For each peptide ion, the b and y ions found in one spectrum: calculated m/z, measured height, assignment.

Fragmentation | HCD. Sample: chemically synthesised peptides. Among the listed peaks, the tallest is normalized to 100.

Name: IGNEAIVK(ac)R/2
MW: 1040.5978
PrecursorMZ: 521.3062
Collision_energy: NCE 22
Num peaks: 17
171.113 7 b2+
175.119 9 y1+
285.156 17 b3+
345.224 30 y2+
414.198 39 b4+
436.253 33 y7++
444.293 100 y3+
464.764 10 y8++
485.235 40 b5+
557.377 91 y4+
598.320 28 b6+
628.414 89 y5+
697.388 7 b7+
757.457 25 y6+
867.493 4 b8+
871.500 12 y7+
928.521 39 y8+

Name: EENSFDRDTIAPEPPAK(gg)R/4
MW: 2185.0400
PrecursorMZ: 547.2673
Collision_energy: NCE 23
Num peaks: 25
259.092 3 b2+
293.177 3 y4++
303.503 2 y7+++
327.182 2 y8+++
341.703 100 y5++
454.751 28 y7++
488.294 3 y3+
490.270 15 y8++
527.278 2 y13+++
546.812 3 y9++
547.723 2 b9++
576.301 3 y14+++
585.347 36 y4+
604.265 6 b10++
605.311 2 y15+++
639.784 19 b11++
643.326 2 y16+++
682.399 38 y5+
688.310 4 b12++
752.831 8 b13++
811.442 2 y6+
908.495 3 y7+
1094.438 2 b9+
1207.523 5 b10+
1278.560 9 b11+

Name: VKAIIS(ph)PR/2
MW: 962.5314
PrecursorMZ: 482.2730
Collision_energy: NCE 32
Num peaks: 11
175.119 16 y1+
228.171 28 b2+
272.172 100 y2+
299.208 12 b3+
412.292 4 b4+
432.739 28 y7++
439.170 7 y3+
552.254 7 y4+
665.338 18 y5+
736.375 68 y6+
864.470 5 y7+

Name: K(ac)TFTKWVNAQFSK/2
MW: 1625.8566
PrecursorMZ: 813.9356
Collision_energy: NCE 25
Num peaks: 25
147.113 13 y1+
234.145 52 y2+
272.160 43 b2+
381.213 56 y3+
419.229 26 b3+
509.272 25 y4+
520.277 27 b4+
580.309 12 y5+
623.833 37 b10++
648.372 25 b5+
678.359 52 y11++
694.352 42 y6+
697.367 27 b11++
728.883 27 y12++
740.883 8 b12++
793.420 31 y7+
834.451 25 b6+
933.519 32 b7+
979.500 100 y8+
1107.595 43 y9+
1118.599 12 b9+
1208.642 39 y10+
1246.658 33 b10+
1355.711 23 y11+
1393.726 8 b11+

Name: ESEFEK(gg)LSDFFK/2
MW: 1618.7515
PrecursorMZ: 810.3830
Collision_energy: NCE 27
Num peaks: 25
147.113 28 y1+
217.082 10 b2+
294.181 34 y2+
346.124 28 b3+
441.250 33 y3+
493.193 11 b4+
499.769 6 y7++
556.277 31 y4+
564.290 9 y8++
622.235 11 b5+
637.824 54 y9++
643.309 99 y5+
702.346 30 y10++
745.862 25 y11++
756.393 100 y6+
864.373 23 b6+
977.457 17 b7+
998.531 86 y7+
1064.490 7 b8+
1127.573 72 y8+
1179.516 9 b9+
1274.642 52 y9+
1326.585 7 b10+
1403.684 9 y10+
1473.653 8 b11+

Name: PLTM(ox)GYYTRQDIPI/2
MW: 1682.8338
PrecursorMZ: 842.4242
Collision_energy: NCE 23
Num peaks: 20
211.144 4 b2+
229.155 100 y2+
312.192 3 b3+
342.239 5 y3+
459.227 3 b4+
614.295 2 b10++
671.808 33 b11++
679.312 2 b6+
728.350 82 b12++
737.356 2 y12++
741.425 2 y6+
776.877 8 b13++
1005.536 3 y8+
1099.524 1 b9+
1168.600 1 y9+
1225.621 3 y10+
1342.610 5 b11+
1372.657 2 y11+
1455.694 36 b12+
1473.704 2 y12+

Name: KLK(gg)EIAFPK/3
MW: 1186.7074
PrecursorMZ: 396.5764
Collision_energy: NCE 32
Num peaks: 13
147.113 14 y1+
242.186 4 b2+
242.666 2 b3++
244.166 100 y2+
391.234 20 y3+
462.271 29 y4+
484.324 5 b3+
575.355 8 y5+
613.367 12 b4+
704.398 5 y6+
726.451 1 b5+
797.488 1 b6+
946.536 1 y7+